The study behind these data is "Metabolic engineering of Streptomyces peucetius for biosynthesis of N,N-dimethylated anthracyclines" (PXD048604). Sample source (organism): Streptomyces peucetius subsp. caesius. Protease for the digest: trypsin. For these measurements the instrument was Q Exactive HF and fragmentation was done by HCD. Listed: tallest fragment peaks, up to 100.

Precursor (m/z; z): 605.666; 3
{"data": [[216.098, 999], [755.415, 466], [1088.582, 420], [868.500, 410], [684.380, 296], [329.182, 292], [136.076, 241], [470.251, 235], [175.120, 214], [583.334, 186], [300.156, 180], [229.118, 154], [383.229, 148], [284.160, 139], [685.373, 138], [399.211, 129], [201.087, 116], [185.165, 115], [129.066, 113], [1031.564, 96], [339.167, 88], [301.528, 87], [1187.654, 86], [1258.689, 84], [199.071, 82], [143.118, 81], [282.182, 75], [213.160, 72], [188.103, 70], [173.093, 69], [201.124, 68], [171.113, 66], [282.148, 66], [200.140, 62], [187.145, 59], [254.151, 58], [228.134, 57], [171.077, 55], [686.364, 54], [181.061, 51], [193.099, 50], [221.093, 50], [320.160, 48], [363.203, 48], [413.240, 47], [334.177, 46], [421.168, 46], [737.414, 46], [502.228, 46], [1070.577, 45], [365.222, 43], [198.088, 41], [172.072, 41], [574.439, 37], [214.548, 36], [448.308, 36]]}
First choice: TNLVEAVGYLATLASHR
Conf.: confident
Monoisotopic mass: 1813.9686 Da
Explained intensity: 82%
Backbone bonds with an ion: 13 of 16
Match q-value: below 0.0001
Source protein: DNA replication and repair protein RecF (recF, A0ABY6I8W6)
Protein positions: 37-53
Organism: Streptomyces peucetius
Measured neutral mass: 1813.976 Da
Order taken from the database: T1-N2, V4-E5, S15-H16
Interpreted peaks: y1 = 175.120, y3 = 399.211, y4 = 470.251, y5 = 583.334, y6 = 684.380, y7 = 755.415, y8 = 868.500, y9 = 1031.564, y10 = 1088.582, y11 = 1187.654, y12 = 1258.689, b2 = 216.098, b3 = 329.182, y6-NH3²⁺ = 334.177, y7-H2O = 737.414, y10-H2O = 1070.577, y13-H2O²⁺ = 685.373, b2-H2O = 198.088, b2-NH3 = 199.071, a2 = 188.103, internal AV-CO = 143.118, internal AV = 171.113, internal AT = 173.093, internal LV-CO = 185.165, internal GY-CO = 193.099, internal NL-CO = 200.140, internal EA = 201.087, internal VE-CO = 201.124, internal LV = 213.160, internal GY = 221.093, internal NL = 228.134, internal VE = 229.118, internal VEA = 300.156, internal VGY = 320.160, internal LVEA = 413.240, immonium Y = 136.076